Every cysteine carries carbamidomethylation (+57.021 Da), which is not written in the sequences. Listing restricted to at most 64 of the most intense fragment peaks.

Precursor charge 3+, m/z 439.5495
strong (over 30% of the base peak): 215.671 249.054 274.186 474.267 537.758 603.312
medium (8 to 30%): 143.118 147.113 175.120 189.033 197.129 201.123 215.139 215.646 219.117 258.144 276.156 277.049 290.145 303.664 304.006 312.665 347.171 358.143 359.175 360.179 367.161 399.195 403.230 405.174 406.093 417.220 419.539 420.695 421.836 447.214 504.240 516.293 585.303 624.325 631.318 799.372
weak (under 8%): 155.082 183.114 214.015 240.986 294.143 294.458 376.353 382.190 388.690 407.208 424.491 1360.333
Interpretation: EKM[Oxidation]M[Oxidation]YKAIDR
P(correct): 99%
Chemical formula: C55H93N15O18S2 | Explained intensity: 13% | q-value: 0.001 | Precursor neutral mass: 1315.627 Da | Residues whose order the peaks leave open: E1-K2, M3-Y5
Identified fragments: 175.120 (y1+); 290.145 (y2+); 403.230 (y3+); 474.267 (y4+); 258.144 (b2+); 358.143 (b5++)

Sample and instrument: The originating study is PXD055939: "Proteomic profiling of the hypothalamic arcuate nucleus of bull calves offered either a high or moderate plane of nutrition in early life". Sample species: Bos taurus. Tissue homogenised with beads, protein extracted and digested with the PreOmics iST kit; peptides in 3% acetonitrile/0.1% formic acid analysed by label-free nanoLC-MS/MS on an M-Class UPLC coupled to a Q Exactive HF-X; MaxQuant/Andromeda search. Experimental condition: material: hypothalamic arcuate nucleus. Proteins were cut into peptides with trypsin. How were the ions fragmented? By HCD.